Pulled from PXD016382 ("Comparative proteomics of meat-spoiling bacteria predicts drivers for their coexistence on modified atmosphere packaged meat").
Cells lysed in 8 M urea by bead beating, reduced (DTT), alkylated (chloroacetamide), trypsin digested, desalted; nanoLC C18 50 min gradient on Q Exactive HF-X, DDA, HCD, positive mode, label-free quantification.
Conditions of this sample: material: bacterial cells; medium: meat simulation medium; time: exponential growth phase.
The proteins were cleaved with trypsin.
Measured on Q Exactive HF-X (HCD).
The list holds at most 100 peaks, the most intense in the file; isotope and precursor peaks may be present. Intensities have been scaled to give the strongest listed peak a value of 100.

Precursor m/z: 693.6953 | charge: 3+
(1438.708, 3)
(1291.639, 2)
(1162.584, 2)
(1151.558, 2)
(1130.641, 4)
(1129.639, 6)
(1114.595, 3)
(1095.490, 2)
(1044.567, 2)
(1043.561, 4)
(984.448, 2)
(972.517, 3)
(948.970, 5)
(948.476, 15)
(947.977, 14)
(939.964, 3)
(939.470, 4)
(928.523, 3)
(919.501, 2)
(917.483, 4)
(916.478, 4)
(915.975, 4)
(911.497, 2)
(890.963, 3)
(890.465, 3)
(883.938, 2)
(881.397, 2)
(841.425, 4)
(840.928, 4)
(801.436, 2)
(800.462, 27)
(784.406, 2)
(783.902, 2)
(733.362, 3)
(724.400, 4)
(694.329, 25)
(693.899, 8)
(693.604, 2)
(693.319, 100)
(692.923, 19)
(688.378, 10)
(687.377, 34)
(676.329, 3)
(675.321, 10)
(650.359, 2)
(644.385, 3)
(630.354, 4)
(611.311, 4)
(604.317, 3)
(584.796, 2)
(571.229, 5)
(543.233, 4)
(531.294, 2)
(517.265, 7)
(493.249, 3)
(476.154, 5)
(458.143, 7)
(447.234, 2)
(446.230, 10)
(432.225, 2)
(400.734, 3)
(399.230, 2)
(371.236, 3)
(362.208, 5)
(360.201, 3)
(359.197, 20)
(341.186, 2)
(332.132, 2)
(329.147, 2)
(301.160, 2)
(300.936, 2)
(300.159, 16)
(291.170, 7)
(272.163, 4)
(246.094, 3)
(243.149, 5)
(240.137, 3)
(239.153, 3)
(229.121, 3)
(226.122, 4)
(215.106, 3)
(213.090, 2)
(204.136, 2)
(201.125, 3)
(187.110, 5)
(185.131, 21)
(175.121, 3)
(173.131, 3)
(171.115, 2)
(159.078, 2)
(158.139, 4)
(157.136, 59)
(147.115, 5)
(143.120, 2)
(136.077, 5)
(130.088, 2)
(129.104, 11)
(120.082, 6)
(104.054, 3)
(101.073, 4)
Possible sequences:
1. AIDVNKFESM[+15.9949]QIGLASPDK (prob. 99%)
Modified residues: oxidation on M10; Formula: C90H147N23O31S; Calculated mass: 2078.0354 Da; Explained intensity: 55%; Backbone bonds with an ion: 15 of 18; Measured neutral mass: 2078.064 Da
Assigned peaks:
147.12  y1+ +K
359.20  y3+ +PD
446.23  y4+ +S
517.27  y5+ +A
630.35  y6+ +L
687.38  y7+ +G
800.46  y8+ +I
400.73  y8++
928.52  y9+ +Q
1162.58  y11+ +SM[+15.9949]
1291.64  y12+ +E
1438.71  y13+ +F
783.90  y14++ +K
840.93  y15++ +N
890.47  y16++ +V
947.98  y17++ +D
185.13  b2+ +AI
300.16  b3+ +D
399.23  b4+ +V
1151.56  b10+
129.10  y1-H2O+
130.09  y1-NH3+
341.19  y3-H2O+
215.11  y4-NH3++
911.50  y9-NH3+
915.98  y17-CH4SO++
939.47  y17-NH3++
157.14  a2+
272.16  a3+
371.24  a4+
143.12  int(IG-CO)
159.08  int(AS)
171.12  int(IG)
201.13  int(ID-CO)
213.09  int(PD)
229.12  int(ID)
243.15  int(NK)
101.07  Imm-Q
104.05  Imm-M
120.08  Imm-F
158.14  a2+ isotope
301.16  b3+ isotope
360.20  y3+ isotope
447.23  y4+ isotope
688.38  y7+ isotope
784.41  y14++ isotope
841.43  y15++ isotope
890.96  y16++ isotope
916.48  y17-CH4SO++ isotope
939.96  y17-NH3++ isotope
948.48  y17++ isotope
948.97  y17++ 2nd isotope